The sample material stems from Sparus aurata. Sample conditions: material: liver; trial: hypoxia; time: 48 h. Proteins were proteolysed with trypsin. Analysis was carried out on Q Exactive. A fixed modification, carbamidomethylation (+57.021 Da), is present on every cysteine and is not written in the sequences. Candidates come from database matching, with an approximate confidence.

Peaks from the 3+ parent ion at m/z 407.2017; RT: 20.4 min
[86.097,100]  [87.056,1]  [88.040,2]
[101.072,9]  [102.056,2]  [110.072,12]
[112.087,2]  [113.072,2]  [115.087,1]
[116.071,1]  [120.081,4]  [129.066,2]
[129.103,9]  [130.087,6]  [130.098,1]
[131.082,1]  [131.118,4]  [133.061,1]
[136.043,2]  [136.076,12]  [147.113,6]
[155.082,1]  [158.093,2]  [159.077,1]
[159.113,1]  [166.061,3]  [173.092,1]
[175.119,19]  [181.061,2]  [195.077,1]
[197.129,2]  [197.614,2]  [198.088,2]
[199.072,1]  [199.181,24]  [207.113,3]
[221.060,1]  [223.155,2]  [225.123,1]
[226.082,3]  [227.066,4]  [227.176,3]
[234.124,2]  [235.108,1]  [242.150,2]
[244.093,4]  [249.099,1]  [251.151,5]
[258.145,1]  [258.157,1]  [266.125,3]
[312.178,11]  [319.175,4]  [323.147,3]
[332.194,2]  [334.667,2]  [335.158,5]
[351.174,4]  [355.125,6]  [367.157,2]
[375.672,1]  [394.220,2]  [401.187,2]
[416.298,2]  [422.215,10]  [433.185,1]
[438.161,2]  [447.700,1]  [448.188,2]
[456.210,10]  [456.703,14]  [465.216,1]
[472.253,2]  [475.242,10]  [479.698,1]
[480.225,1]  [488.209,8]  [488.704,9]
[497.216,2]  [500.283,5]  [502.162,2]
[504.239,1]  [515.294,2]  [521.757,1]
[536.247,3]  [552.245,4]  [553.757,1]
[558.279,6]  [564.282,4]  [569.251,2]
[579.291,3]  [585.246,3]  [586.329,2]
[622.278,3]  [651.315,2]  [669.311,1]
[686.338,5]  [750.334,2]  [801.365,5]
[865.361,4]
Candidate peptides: {"IIQDQM(ox)YHR": 0.99}
Formula: C52H82N16O16S
Monoisotopic mass: 1218.5815 Da
Precursor mass error: +1.4 ppm
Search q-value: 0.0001
Protein match: Glycogen debranching enzyme (AGL, A0A671UFB2)
Species: Sparus aurata
Observed mass: 1218.583 Da
Order taken from the database: none
Fragment ions: imm L/I = 86.097 | imm D = 88.040 | imm Q = 101.072 | imm H = 110.072 | imm R-NH3 = 112.087 | imm Y = 136.076 | y1-NH3 = 158.093 | y1 = 175.119 | a2 = 199.181 | b2 = 227.176 | int. IQ = 242.150 | int. QD = 244.093 | y2 = 312.178 | y5-NH3++ = 367.157 | y5++ = 375.672 | y6-CH4SO++ = 401.187 | y6++ = 433.185 | y7-CH4SO++ = 465.216 | y3 = 475.242 | y7-H2O++ = 488.209 | y7-NH3++ = 488.704 | y7++ = 497.216 | y8-CH4SO++ = 521.757 | y8++ = 553.757 | y4-CH4SO = 558.279 | y4 = 622.278 | y5-CH4SO = 686.338 | y5 = 750.334 | y6-CH4SO = 801.365 | y6 = 865.361